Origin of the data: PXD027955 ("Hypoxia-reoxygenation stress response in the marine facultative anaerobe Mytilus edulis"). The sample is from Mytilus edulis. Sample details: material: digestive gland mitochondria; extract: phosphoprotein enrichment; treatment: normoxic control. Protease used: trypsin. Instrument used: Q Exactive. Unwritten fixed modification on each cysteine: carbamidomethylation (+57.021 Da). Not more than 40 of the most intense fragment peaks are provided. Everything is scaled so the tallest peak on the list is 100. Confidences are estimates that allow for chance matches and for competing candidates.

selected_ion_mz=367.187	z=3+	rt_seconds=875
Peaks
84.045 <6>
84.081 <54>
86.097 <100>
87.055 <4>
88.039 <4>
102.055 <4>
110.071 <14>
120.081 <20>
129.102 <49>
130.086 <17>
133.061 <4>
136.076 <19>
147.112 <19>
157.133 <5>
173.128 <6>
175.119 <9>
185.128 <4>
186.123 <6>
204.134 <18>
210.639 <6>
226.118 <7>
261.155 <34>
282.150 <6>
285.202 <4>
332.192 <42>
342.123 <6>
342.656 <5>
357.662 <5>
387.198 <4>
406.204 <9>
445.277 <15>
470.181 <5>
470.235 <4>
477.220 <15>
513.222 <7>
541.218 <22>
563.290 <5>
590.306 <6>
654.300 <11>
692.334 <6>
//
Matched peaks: 84.05 imm E-H2O, 84.08 imm K-NH3, 87.06 imm N, 88.04 imm D, 102.06 imm E, 120.08 imm F, 129.10 y1-H2O, 130.09 y1-NH3, 136.08 imm Y, 147.11 y1, 261.16 y2, 282.15 b4^2, 285.20 b2, 563.29 b4, 692.33 b5
Shortlist:
#1 RKYDEFNK (confidence 99%)
Formula: C49H74N14O15 | Matched intensity: 43% | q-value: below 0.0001 | Protein match: SLC9A3R1 (MEDL_3036, A0A8S3PUB7) | Protein's organism: Mytilus edulis | Precursor neutral mass: 1098.539 Da | Residues whose order the peaks leave open: R1-K2, Y3-D4
Probably mixed in: M(ox)GHAGAIIAGGK [z=3] - 204.13 y2, 332.19 y4, 342.12 b3, 445.28 y5, 470.18 b5, 541.22 b6, 654.30 b7